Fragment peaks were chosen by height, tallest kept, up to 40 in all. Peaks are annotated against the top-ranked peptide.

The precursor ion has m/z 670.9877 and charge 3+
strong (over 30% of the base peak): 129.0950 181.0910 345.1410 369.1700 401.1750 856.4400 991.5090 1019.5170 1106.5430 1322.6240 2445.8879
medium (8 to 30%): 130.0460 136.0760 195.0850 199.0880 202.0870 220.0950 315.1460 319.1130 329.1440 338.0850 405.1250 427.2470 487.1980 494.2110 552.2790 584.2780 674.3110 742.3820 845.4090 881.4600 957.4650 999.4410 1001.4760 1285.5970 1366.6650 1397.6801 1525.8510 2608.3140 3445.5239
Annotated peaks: 220.0950 = y2 +NS | 1397.6801 = y13 | 130.0460 = b1 +[Acetyl]-S | 345.1410 = b3 +SQ | 742.3820 = b6 +IRQ | 856.4400 = b7 +N | 1019.5170 = b8 +Y | 1106.5430 = b9 +S | 1322.6240 = b11 +TD | 202.0870 = y2-18 | 1001.4760 = b8-18 | 991.5090 = a8 | 136.0760 = Y immonium
Leading candidate: [Acetyl]-SSQIRQNYSTDVEAAVNS
Est. probability: 0.90
Share of listed intensity explained: 43%; Backbone bonds with an ion: 9 of 17; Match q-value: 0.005; Protein match: Ferritin light chain (FTL, P02792); Protein positions: 2-19; Species: Homo sapiens; Precursor neutral mass: 2009.941 Da; Order not fixed by the main ion series: S2-Q3, I4-R5, T10-D11, V12-V16, N17-S18

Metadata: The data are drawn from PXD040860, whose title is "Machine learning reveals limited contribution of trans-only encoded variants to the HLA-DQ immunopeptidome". The sample analysed here came from Homo sapiens. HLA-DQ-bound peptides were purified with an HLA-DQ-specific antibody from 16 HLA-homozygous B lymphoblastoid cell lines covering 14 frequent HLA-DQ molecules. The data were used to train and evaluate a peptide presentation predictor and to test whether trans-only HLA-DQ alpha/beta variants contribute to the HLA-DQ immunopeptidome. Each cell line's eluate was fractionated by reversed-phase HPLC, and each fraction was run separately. Conditions of this sample: run type: fraction series; strain: IHW09013; material: HLA-homozygous B lymphoblastoid cells; medium: RPMI with 15% fetal bovine serum and sodium pyruvate; extract: HLA-DQ-bound peptides (SPVL3 antibody affinity eluate); fraction: RP-HPLC fraction 20. The samples were not digested with a protease. MS used: TripleTOF 5600.